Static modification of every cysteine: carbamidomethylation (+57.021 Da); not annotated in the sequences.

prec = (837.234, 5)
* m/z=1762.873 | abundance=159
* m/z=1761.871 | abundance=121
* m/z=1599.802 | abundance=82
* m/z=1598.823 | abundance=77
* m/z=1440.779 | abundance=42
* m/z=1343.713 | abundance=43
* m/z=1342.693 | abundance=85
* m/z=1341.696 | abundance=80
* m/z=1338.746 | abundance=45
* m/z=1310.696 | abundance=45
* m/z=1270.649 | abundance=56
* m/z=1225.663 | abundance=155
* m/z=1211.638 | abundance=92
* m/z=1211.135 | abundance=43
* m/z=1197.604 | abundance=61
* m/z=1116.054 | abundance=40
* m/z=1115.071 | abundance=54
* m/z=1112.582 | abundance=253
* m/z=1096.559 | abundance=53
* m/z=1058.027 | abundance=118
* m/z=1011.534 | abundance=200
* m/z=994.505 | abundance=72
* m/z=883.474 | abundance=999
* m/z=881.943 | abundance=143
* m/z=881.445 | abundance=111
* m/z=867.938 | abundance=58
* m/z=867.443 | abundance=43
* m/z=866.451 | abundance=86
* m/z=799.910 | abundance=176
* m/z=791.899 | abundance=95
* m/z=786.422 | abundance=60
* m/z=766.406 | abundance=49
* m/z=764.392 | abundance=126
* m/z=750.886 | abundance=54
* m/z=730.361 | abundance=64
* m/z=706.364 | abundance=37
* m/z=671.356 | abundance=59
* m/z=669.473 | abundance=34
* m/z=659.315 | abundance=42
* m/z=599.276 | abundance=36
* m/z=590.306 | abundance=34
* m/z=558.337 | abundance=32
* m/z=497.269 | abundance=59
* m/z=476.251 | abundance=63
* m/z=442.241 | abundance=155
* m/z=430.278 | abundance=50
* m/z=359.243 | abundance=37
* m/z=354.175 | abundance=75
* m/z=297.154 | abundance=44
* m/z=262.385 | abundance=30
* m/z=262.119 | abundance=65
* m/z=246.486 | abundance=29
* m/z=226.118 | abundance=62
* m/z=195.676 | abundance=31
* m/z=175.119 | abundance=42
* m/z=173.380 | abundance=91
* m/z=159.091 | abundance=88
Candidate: FNLTPVAHNLYAWAYPGAAGILADSETLLTQPNNQAAIR
How sure: 0.99
PTMs: none
Molecular formula: C190H289N51O56
Matched intensity: 77%
Bonds covered: 19 of 38
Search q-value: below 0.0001
From protein: Uncharacterized protein (FEAC_24890, A0A0D8FRP0)
Precursor neutral mass: 4181.134 Da
Ions assigned: 175.119 y1; 359.243 y3; 430.278 y4; 558.337 y5; 786.422 y7; 883.474 y8; 442.241 y8++; 1011.534 y9; 1112.582 y10; 1225.663 y11; 1338.746 y12; 1211.135 y24++; 262.119 b2; 476.251 b4; 994.505 b9; 1270.649 b11; 1341.696 b12; 671.356 b12++; 764.392 b13++; 1598.823 b14; 799.910 b14++; 1761.871 b15; 881.445 b15++; 1058.027 b20++; 866.451 y8-NH3; 226.118 QP internal; 297.154 PGAA internal; 354.175 PGAAG internal; 159.091 imm W; 881.943 b15++ 13C; 1211.638 y24++ 13C; 1342.693 b12 13C; 1762.873 b15 13C

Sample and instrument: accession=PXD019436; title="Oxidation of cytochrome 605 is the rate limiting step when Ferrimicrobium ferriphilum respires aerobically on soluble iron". Taxonomy: Ferrimicrobium acidiphilum DSM 19497. The sample: strain: DSM 19497; material: cells. Protein digestion was performed with trypsin. Instrument = Orbitrap Fusion; fragmentation = HCD.